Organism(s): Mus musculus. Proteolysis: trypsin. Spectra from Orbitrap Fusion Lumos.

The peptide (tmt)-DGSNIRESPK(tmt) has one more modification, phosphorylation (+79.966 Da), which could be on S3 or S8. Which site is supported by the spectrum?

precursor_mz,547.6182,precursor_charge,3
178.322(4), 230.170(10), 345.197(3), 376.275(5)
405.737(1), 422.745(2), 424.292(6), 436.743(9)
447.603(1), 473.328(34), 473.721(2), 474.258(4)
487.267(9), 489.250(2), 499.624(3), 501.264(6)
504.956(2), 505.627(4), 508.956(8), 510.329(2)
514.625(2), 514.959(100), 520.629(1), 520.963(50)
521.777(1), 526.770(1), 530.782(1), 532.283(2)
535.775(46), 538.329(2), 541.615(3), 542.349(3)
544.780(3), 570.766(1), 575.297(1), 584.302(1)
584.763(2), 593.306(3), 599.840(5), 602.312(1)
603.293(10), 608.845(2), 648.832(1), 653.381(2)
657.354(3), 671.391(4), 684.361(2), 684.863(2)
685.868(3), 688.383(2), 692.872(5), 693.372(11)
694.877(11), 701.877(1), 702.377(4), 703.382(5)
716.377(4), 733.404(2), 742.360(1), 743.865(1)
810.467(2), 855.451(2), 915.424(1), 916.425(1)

Placement on S8 fits b6(2+) at 436.743, b7(2+) at 501.264 and b4 at 603.293; placement on S3 does not. Position of the modification: S8. Written out: (tmt)-DGSNIRES(ph)PK(tmt).

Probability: 99%
Fragment matches: 514.959 -> p-98(3+), 535.775 -> b8-98(2+), 473.328 -> y2, 230.170 -> intact tag, 603.293 -> b4, 436.743 -> b6(2+), 501.264 -> b7(2+), 376.275 -> y1, 599.840 -> y9-98(2+), 671.391 -> y4-98, 716.377 -> b5, 541.615 -> p-18(3+), 345.197 -> b1, 542.349 -> y3-98, 489.250 -> b3, 855.451 -> b6-17, 584.763 -> b8(2+), 688.383 -> a5, 584.302 -> b9-98(2+), 648.832 -> y9(2+), 575.297 -> a4